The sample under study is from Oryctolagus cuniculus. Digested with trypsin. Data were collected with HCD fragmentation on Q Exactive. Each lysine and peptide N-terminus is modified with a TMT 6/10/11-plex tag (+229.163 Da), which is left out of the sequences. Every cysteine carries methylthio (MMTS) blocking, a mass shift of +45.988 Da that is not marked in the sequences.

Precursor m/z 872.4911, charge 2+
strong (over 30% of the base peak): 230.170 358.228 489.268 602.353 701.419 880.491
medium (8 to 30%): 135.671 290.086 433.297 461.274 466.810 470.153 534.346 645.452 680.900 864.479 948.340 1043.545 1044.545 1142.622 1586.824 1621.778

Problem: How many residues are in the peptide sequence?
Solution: Number of residues: 13.

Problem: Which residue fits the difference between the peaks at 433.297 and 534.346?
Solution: The gap amounts to 101.049; the matching residue is threonine (T) at residue mass 101.048.

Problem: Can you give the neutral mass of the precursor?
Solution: 1742.968 Da, where the mass equals 2 times (m/z − 1.00728).

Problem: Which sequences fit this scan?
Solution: GAMIVYTSGTTGK (99%)

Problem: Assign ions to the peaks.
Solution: y_2 = 433.297, y_3 = 534.346, y_7 = 880.491, y_8 = 1043.545, y_9 = 1142.622, b_2 = 358.228, b_3 = 489.268, b_4 = 602.353, b_5 = 701.419, b_6 = 864.479, a_3 = 461.274, whole tag = 230.170, y_8 isotope = 1044.545

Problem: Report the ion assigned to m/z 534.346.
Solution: The peak at m/z 534.346 belongs to y_3, i.e. the last 3 residues (TGK), charge 1+.

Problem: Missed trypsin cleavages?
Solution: No missed sites.

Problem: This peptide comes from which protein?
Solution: AMP-dependent synthetase/ligase domain-containing protein (U3KP64), residues 236 to 248.

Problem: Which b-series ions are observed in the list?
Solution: b2, b3, b4, b5 and b6.